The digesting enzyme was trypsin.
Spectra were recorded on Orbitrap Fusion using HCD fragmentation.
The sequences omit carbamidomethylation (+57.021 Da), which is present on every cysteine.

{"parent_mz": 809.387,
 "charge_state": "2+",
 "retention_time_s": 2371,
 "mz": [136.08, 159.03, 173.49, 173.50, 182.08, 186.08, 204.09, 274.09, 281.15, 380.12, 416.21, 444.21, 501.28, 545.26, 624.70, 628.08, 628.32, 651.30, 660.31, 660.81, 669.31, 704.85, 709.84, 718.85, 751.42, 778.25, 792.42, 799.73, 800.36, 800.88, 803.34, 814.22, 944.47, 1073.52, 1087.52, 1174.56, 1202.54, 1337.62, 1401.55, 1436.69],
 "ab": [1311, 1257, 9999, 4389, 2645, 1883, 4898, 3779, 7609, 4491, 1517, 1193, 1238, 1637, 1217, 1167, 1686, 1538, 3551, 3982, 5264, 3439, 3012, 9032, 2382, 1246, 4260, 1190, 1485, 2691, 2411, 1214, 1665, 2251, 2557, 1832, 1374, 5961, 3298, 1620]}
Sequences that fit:
  TSLNEEEGKVSYVY | 99%
Monoisotopic mass: 1616.7570 Da
Intensity explained: 50%
Specificity: one end was not made by the enzyme
Peak labels:
182.08 → y1
281.15 → y2
444.21 → y3
944.47 → y8
1073.52 → y9
416.21 → b4
545.26 → b5
803.34 → b7
1087.52 → b10
1174.56 → b11
1337.62 → b12
669.31 → b12++
1436.69 → b13
718.85 → b13++
660.31 → b12-H2O++
709.84 → b13-H2O++
136.08 → Y immonium
660.81 → b12-H2O++ iso1